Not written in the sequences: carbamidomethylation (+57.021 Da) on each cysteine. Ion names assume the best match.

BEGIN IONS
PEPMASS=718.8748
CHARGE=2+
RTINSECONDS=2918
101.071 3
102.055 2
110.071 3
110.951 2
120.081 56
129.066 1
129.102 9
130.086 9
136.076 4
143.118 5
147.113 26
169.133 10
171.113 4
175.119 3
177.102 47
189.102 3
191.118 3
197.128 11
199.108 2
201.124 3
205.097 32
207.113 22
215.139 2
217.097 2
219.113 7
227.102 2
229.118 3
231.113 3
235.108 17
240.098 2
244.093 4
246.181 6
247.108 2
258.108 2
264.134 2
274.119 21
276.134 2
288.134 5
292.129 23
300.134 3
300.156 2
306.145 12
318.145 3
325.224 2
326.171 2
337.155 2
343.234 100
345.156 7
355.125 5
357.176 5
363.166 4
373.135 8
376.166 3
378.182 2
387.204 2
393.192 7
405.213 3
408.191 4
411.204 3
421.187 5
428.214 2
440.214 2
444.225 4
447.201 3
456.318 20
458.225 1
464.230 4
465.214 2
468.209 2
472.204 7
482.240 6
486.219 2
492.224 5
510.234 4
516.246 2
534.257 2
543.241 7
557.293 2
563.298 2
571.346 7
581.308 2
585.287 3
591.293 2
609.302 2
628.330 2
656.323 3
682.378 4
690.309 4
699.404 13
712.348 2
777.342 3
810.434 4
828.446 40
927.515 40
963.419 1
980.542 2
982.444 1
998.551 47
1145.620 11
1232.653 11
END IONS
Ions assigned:
343.234 → y3
120.081 → imm(F)
998.551 → y9
177.102 → a2
828.446 → y7
927.515 → y8
205.097 → b2
147.113 → y1
292.129 → b3
207.113 → internal FS-CO
274.119 → b3-H2O
456.318 → y4
235.108 → internal FS
699.404 → y6
306.145 → internal SFA
1232.653 → y11
197.128 → internal PV
1145.620 → y10
169.133 → internal PV-CO
129.102 → y1-H2O
130.086 → y1-NH3
373.135 → internal EQD
219.113 → internal FA
571.346 → y5
472.204 → internal VEQD
246.181 → y2
482.240 → a5
421.187 → b4-H2O
355.125 → internal EQD-H2O
143.118 → internal AV-CO
492.224 → b5-H2O
357.176 → internal VEQ
288.134 → internal SFA-H2O
810.434 → y7-H2O
682.378 → y6-NH3
171.113 → internal AV
244.093 → internal QD
510.234 → b5
229.118 → internal VE
405.213 → internal SFAV
191.118 → internal FA-CO
101.071 → imm(Q)
201.124 → internal VE-CO
258.108 → internal EQ
325.224 → y3-H2O
102.055 → imm(E)
609.302 → b6
486.219 → internal EQDI
581.308 → a6
591.293 → b6-H2O
980.542 → y9-H2O
217.097 → internal FS-H2O
326.171 → internal DIP
264.134 → a3
300.156 → internal AVE
428.214 → internal AVEQ
240.098 → internal EQ-H2O
963.419 → b9-H2O
Top hit: GFSFAVEQDIPVK (confidence 0.99)
Chemical formula: C67H101N15O20 | Precursor error: +0.2 ppm | Protein match: Pregnancy zone protein (Pzp, Q61838) | Order not fixed by the main ion series: G1-F2

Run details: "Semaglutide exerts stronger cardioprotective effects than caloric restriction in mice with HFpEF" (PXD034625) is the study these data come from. Sampled organism(s): Mus musculus. The sample: material: blood plasma. Protein digestion was performed with trypsin. Peptide fragmentation: HCD.